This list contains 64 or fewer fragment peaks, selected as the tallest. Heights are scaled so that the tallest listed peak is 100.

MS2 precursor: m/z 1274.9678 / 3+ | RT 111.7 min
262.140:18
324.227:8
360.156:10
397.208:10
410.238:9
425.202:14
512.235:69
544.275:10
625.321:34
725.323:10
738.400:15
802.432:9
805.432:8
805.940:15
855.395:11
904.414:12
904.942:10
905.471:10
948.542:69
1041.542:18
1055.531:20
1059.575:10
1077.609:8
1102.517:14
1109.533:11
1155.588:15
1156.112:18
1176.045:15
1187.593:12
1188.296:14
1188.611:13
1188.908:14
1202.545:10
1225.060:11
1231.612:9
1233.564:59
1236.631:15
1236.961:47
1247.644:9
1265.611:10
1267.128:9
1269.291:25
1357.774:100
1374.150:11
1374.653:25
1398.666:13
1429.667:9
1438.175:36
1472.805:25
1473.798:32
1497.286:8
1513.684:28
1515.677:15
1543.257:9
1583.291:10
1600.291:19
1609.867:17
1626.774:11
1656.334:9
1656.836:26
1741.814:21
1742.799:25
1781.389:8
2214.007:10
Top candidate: DFPIANGDRQ[Deamidated]SPVDIDTATAQHDPALQPLLISYDK
Chance of being right: 60%
Close rivals: DFPIAN[Deamidated]GDRQSPVDIDTATAQHDPALQPLLISYDK, 35%
Measured neutral mass: 3821.882 Da
Ions assigned for the first candidate:
262.140,y2+
324.227,PLL internal
360.156,b3+
397.208,DPAL internal
410.238,PALQ internal
425.202,y3+
512.235,y4+
544.275,b5+
625.321,y5+
738.400,y6+
805.432,y14++
948.542,y8+
1041.542,y19++
1059.575,y9-NH3+
1155.588,y21++
1176.045,b22++
1187.593,y33+++
1202.545,b11+
1225.060,b23-NH3++
1233.564,b23++
1236.631,y34+++
1236.961,y34+++ isotope
1269.291,precursor-NH3+++
1357.774,y12+
1374.150,b26++
1374.653,b26++ isotope
1398.666,b13+
1429.667,b27-NH3++
1438.175,b27++
1472.805,y13+
1473.798,y13+ isotope
1497.286,y27++
1513.684,b14+
1543.257,b29++
1583.291,y29++
1609.867,y14+
1626.774,b15+
1656.334,b31++
1656.836,b31++ isotope
1741.814,b16+
1781.389,b33++
2214.007,b21+

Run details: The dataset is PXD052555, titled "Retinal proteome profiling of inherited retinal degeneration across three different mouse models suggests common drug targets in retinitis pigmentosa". The sample was prepared from Mus musculus. Experimental condition: material: retina; genotype: wild type; health: healthy; time: postnatal day 38; setting: dark rearing to postnatal day 28, then cyclic light rearing for 9 days; sex: female. Protein digestion was performed with trypsin. Precursors were fragmented using HCD; instrument: Q Exactive.